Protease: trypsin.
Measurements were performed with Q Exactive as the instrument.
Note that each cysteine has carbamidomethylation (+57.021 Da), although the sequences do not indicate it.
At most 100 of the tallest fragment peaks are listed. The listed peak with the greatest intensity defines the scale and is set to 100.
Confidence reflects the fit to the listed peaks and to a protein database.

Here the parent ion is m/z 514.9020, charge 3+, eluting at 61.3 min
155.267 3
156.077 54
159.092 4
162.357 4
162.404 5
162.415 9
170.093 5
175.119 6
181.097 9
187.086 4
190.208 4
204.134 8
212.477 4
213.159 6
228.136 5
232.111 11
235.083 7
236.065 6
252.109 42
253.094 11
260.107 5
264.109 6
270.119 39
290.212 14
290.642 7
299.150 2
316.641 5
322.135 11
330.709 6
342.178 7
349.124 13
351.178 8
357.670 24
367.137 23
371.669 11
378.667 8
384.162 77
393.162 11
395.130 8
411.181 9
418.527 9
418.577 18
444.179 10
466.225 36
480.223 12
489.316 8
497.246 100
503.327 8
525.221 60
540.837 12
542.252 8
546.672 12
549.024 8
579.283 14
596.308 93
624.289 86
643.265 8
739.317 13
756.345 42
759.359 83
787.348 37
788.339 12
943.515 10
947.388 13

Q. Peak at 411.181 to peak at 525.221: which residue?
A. Difference 114.040, in line with asparagine (N) (residue mass 114.043).

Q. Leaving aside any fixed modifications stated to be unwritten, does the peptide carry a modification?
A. No, nothing to report.

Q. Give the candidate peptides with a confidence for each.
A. SWHNVYCVINNH [0.99]

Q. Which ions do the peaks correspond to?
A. 156.077 [y1], 270.119 [y2], 384.162 [y3], 497.246 [y4], 756.345 [y6], 411.181 [b3], 525.221 [b4], 624.289 [b5], 787.348 [b6], 947.388 [b7], 252.109 [y2-18], 253.094 [y2-17], 367.137 [y3-17], 480.223 [y4-17], 579.283 [y5-17], 739.317 [y6-17], 759.359 [a6], 213.159 [int(VI)], 228.136 [int(IN)], 232.111 [int(CV-28)], 260.107 [int(CV)], 342.178 [int(INN)], 351.178 [int(HNV)], 159.092 [W immonium]